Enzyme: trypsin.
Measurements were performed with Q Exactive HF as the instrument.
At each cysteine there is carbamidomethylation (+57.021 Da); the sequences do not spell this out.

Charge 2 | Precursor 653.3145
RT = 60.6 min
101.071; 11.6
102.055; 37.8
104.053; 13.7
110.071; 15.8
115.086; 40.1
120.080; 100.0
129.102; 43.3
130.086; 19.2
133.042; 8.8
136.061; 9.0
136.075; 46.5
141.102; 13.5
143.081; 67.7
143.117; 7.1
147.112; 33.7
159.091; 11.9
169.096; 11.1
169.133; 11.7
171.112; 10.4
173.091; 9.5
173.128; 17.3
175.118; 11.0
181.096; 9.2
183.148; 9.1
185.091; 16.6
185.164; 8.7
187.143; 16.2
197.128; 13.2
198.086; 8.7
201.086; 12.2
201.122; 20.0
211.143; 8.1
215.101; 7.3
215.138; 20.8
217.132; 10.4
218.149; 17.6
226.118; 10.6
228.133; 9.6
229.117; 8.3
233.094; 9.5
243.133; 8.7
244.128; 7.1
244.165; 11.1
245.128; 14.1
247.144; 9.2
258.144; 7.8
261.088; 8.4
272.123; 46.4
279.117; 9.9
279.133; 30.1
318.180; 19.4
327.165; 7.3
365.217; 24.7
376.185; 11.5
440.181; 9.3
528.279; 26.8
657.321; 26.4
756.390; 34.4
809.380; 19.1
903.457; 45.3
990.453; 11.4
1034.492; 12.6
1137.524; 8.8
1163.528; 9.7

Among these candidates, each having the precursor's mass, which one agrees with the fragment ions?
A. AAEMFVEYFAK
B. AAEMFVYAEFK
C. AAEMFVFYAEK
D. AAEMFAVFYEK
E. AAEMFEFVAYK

Candidate A. Matched b and y ions: 11 for A, 8 for B, 8 for C, 7 for D and 7 for E.

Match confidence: 99%
Ions assigned: 147.11: y1, 218.15: y2, 365.22: y3, 528.28: y4, 657.32: y5, 756.39: y6, 903.46: y7, 1034.49: y8, 1163.53: y9, 143.08: b2, 272.12: b3, 129.10: y1-H2O, 130.09: y1-NH3, 201.12: y2-NH3, 115.09: a2, 244.13: a3, 173.09: int. AE-CO, 201.09: int. AE, 229.12: int. VE, 233.09: int. EM-CO, 247.14: int. FV, 261.09: int. EM, 279.12: int. MF, 376.19: int. FVE, 440.18: int. EYF, 102.06: imm. E, 104.05: imm. M, 120.08: imm. F, 136.08: imm. Y